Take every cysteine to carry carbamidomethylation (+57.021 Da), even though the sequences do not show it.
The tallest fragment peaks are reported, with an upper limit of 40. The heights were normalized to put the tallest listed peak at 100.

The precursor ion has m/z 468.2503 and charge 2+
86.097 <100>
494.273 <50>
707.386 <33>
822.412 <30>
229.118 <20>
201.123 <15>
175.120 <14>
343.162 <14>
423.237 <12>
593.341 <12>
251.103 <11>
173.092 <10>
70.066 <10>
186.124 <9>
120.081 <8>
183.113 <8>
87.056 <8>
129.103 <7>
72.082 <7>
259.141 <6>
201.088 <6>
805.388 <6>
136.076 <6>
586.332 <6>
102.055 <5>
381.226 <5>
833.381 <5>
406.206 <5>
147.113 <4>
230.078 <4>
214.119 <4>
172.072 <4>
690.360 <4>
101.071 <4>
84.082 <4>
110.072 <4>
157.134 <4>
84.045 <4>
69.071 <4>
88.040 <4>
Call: IDNVAFTR, almost certain, 99%
Mods: none; Elemental formula: C41H66N12O13; Calculated mass: 934.4872 Da; Mass error: -1.3 ppm; Matched intensity: 77%; Bonds covered: 6 of 7; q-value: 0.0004; Observed mass: 934.486 Da
Labelled peaks:
mz,ion
72.08,imm V
86.10,imm L/I
87.06,imm N
88.04,imm D
120.08,imm F
175.12,y1
186.12,internal NV-CO
201.12,a2
214.12,internal NV
229.12,b2
230.08,internal DN
259.14,y2-NH3
343.16,b3
406.21,y3-NH3
423.24,y3
494.27,y4
593.34,y5
690.36,y6-NH3
707.39,y6
805.39,y7-NH3
822.41,y7

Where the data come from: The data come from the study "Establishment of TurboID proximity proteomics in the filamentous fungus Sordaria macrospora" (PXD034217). Sample organism: Sordaria macrospora. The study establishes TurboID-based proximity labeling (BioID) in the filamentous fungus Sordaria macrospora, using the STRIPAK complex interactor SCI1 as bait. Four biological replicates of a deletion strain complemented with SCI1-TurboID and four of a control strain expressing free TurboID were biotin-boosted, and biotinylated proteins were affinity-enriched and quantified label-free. Mycelium ground in liquid nitrogen, lysed, SDS-denatured; biotinylated proteins enriched on Strep-Tactin Sepharose, short SDS-PAGE, in-gel trypsin digest, C18 StageTips; nanoLC C18 50 cm, Q Exactive HF, HCD, label-free quantification (MaxQuant). Recorded for this sample: material: mycelium; medium: Sordaria Westergaard's medium with 50 nM biotin and 40 mg/L arginine; time: 4 days growth; treatment: biotin boost 10 µM, 30 min; extract: biotin affinity purification (Strep-Tactin). The peptides come from proteins digested with trypsin. Instrument: Q Exactive HF. Fragment peaks have been charge-reduced to 1+ wherever their charge could be determined.